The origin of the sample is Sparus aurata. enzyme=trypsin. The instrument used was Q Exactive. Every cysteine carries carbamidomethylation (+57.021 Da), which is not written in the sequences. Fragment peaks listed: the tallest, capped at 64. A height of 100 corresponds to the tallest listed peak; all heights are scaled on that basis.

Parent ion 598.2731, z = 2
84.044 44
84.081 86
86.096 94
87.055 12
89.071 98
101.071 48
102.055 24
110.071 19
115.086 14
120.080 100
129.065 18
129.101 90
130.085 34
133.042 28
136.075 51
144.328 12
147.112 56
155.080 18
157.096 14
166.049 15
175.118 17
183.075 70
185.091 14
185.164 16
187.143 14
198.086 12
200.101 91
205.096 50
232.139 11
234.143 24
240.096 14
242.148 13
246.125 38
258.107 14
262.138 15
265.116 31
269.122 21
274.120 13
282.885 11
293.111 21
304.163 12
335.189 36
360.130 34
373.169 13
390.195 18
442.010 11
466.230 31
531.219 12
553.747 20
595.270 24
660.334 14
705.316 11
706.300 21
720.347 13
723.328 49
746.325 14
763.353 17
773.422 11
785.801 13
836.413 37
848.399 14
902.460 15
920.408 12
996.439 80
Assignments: imm(E-H2O) = 84.044, imm(K-NH3) = 84.081, imm(L/I) = 86.096, imm(Q) = 101.071, imm(E) = 102.055, y1-H2O = 129.101, y1-NH3 = 130.085, imm(C(cam)) = 133.042, y1 = 147.112, b2-NH3 = 183.075, b2 = 200.101, y2 = 234.143, y3 = 335.189, b3 = 360.130, y4 = 466.230, int(CIQE) = 531.219, y9-H2O++ = 553.747, y5 = 595.270, y6-H2O = 705.316, y6-NH3 = 706.300, y6 = 723.328, y7 = 836.413, y8 = 996.439
First choice: AQCIQEMTSK, 0.99
Modified residues: only the fixed ones; Calculated monoisotopic mass: 1194.5373 Da; Intensity explained: 54%; Cleavages seen: 8 of 9; Protein match: Septin (SEPTIN5, A0A671TJT1); Taxon: Sparus aurata; Precursor neutral mass: 1194.532 Da; Order taken from the database: A1-Q2